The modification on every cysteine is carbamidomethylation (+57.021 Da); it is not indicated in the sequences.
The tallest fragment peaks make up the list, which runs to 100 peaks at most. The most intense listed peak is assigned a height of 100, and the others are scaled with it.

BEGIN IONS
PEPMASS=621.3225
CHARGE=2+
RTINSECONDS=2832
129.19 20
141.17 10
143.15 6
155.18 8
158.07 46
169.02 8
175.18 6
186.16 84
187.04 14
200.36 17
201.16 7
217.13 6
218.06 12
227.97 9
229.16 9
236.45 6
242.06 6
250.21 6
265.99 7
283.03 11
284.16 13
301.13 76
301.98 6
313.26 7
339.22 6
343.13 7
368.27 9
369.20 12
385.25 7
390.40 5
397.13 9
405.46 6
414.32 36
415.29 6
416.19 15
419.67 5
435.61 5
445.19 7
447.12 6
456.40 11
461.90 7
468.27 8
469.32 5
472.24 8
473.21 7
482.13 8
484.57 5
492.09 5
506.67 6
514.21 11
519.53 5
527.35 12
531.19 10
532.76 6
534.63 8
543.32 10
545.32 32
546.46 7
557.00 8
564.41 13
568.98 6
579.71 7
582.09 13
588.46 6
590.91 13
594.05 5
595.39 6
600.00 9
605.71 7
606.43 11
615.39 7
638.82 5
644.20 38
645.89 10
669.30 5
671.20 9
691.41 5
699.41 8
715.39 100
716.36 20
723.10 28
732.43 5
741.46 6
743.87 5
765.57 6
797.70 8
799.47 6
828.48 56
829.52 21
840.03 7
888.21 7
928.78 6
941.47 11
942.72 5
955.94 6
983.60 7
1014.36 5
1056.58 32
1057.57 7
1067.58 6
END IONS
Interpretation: NADLIAVEDGPK - 0.99
Modified residues: none; Chemical formula: C53H88N14O20; Intensity explained: 54%; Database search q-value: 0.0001; Observed mass: 1240.630 Da; Residues whose order the peaks leave open: D3-L4, D9-K12
Peaks accounted for: 129.19 [y1-H2O], 158.07 [a2], 169.02 [b2-NH3], 186.16 [b2], 283.03 [b3-H2O], 284.16 [b3-NH3 or y3-NH3], 301.13 [b3 or y3], 397.13 [b4-NH3], 414.32 [b4], 415.29 [b4 isotope], 416.19 [y4], 527.35 [b5], 545.32 [y5], 546.46 [y5 isotope], 564.41 [y11 2+], 644.20 [y6], 715.39 [y7], 716.36 [y7 isotope], 828.48 [y8], 829.52 [y8 isotope], 941.47 [b9 or y9], 1056.58 [y10], 1057.57 [y10 isotope], 1067.58 [a11]

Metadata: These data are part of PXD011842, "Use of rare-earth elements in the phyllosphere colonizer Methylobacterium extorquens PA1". The biological material was derived from Methylorubrum extorquens PA1. Conditions of this sample: strain: PA1; material: bacterial cells. Proteins were digested with trypsin. Fragment spectra were generated by HCD and measured on Orbitrap Fusion. Expect fragment mass errors of up to 0.5 m/z.